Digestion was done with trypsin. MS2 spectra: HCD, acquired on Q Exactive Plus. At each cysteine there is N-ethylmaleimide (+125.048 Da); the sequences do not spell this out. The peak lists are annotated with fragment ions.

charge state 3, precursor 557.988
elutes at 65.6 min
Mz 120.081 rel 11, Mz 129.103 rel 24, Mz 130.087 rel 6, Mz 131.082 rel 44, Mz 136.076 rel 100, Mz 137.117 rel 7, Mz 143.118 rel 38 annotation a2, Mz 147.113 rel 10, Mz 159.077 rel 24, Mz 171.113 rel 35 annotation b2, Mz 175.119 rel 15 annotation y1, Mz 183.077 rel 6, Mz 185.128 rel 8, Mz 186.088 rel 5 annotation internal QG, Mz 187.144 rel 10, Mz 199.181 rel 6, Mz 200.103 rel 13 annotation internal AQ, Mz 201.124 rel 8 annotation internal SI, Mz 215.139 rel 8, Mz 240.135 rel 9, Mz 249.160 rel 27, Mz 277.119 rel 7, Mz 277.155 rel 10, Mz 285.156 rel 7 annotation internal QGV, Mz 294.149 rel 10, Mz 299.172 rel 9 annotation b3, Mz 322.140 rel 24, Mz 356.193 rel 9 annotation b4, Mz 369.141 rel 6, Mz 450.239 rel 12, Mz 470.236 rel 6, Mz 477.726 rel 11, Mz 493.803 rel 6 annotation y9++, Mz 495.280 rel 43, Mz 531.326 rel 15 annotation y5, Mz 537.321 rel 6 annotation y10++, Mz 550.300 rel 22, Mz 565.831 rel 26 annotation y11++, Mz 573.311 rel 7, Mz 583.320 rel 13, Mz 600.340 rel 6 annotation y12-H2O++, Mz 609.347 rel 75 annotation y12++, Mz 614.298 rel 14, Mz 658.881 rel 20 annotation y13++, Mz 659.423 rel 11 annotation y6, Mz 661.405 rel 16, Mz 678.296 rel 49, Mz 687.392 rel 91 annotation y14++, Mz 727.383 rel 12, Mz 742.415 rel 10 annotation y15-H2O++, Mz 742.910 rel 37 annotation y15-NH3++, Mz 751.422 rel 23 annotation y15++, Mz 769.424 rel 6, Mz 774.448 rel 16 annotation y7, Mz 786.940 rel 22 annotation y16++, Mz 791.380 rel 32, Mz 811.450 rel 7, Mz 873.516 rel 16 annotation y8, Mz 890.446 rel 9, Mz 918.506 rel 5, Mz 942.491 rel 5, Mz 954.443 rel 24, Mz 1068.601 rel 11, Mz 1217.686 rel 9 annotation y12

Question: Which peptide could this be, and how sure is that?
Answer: VAQGVSGSIVDKGSVLR - firm, 99%

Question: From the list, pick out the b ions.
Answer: b2, b3 and b4.

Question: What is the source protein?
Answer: Inosine-5'-monophosphate dehydrogenase (ras, Q07152), residues 462 to 478.

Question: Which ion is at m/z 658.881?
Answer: The signal at m/z 658.881 is annotated y13++: the last 13 residues (VSGSIVDKGSVLR), charge 2+.